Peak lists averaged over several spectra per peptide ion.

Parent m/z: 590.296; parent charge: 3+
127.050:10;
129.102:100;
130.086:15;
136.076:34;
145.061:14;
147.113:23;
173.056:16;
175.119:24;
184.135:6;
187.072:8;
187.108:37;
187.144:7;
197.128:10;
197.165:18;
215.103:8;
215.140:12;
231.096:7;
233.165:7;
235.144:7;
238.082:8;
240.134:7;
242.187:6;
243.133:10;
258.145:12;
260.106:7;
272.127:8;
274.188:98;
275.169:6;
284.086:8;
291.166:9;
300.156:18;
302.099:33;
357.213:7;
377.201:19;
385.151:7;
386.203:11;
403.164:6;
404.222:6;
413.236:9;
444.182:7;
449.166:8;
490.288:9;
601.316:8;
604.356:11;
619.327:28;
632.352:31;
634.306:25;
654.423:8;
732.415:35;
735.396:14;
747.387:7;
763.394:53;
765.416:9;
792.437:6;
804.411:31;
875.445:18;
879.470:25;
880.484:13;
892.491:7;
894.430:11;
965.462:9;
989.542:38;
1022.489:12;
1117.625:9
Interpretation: LRGAYAMMAGLTEEQK
Reliability: firm
Chemical formula: C75H125N21O24S2 | Monoisotopic mass: 1767.8648 Da | Explained intensity: 39% | Bond coverage: 8 of 15 | From protein: L-threonine dehydratase biosynthetic IlvA (ilvA, P04968) | Protein positions: 63-78
Identified fragments: 129.102 is y1-H2O+, 130.086 is y1-NH3+, 136.076 is immonium Y, 147.113 is y1+, 258.145 is y2-NH3+, 260.106 is internal-MAG, 275.169 is y2+, 386.203 is y3-H2O+, 604.356 is a6+, 632.352 is b6+, 634.306 is y5+, 735.396 is a7+, 747.387 is y6+, 763.394 is b7+, 804.411 is y7+, 875.445 is y8+, 894.430 is b8+, 965.462 is b9+, 1022.489 is b10+

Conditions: Origin (species): Escherichia coli. Which fragmentation method? HCD.